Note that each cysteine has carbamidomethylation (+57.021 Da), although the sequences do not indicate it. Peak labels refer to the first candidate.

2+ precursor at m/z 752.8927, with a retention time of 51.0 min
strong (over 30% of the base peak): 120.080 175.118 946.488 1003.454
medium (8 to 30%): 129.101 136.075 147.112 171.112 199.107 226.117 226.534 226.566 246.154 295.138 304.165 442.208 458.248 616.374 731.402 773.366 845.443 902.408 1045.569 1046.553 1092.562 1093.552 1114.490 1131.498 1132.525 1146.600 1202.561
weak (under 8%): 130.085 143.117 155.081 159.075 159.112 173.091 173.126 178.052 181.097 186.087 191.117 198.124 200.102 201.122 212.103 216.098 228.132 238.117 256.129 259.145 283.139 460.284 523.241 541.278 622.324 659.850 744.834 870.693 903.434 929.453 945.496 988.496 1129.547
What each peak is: y1 +R 175.118, y2 +A 246.154, y4 +TI 460.284, y6 +GV 616.374, y7 +D 731.402, y8 +N 845.443, y9 +T 946.488, y10 +V 1045.569, y11 +T 1146.600, y12^2+ +P 622.324, y9-17 929.453, b5-18 442.208, b6-18 541.278, internal GGP 212.103, internal GPT-18 238.117, internal GPT 256.129, immonium F 120.080
Best candidate: FGGPTVTNDGVTIAR (prob. 99%)
PTMs: none
Precursor neutral mass: 1503.771 Da
Termini: one end was not made by the enzyme
Order taken from the database: F1-G3, G10-V11, T12-I13

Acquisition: Proteins were proteolysed with trypsin. Acquired on Orbitrap Exploris 480.